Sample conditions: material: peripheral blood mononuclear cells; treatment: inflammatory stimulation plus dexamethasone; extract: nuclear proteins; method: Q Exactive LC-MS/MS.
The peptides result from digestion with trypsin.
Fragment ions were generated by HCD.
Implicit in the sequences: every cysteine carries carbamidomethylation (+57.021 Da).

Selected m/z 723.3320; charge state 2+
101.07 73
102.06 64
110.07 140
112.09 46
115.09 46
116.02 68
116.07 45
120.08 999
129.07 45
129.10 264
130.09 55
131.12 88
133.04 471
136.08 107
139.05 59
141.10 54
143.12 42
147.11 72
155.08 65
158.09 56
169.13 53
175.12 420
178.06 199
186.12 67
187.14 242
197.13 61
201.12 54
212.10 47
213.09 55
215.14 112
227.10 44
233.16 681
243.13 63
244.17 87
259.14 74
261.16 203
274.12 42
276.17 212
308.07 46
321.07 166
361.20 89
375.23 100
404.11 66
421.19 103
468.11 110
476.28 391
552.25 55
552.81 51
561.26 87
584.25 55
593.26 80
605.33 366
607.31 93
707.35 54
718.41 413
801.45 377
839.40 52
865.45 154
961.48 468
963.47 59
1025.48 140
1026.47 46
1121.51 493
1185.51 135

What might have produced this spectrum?
FLCCM(+15.99)LETVTR
Estimated probability: 99%

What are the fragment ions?
175.12 [y1], 276.17 [y2], 375.23 [y3], 476.28 [y4], 605.33 [y5], 718.41 [y6], 865.45 [y7], 1025.48 [y8], 1185.51 [y9], 593.26 [y9++], 261.16 [b2], 421.19 [b3], 158.09 [y1-NH3], 259.14 [y2-NH3], 801.45 [y7-CH4SO], 961.48 [y8-CH4SO], 1121.51 [y9-CH4SO], 561.26 [y9-CH4SO++], 584.25 [y9-H2O++], 233.16 [a2], 201.12 [int. TV], 215.14 [int. LE-CO], 243.13 [int. LE], 274.12 [int. LC], 308.07 [int. CM(+15.99)], 321.07 [int. CC], 468.11 [int. CCM(+15.99)], 102.06 [E immonium], 112.09 [R-NH3 immonium], 120.08 [F immonium], 133.04 [C(cam) immonium]

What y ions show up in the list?
y1, y2, y3, y4, y5, y6, y7, y8 and y9.

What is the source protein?
THO complex subunit 2 (THOC2, Q8NI27), residues 1042 to 1052.

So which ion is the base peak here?
Peak at m/z 120.08, assigned F immonium: the immonium ion of phenylalanine.

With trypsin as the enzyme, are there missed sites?
None present.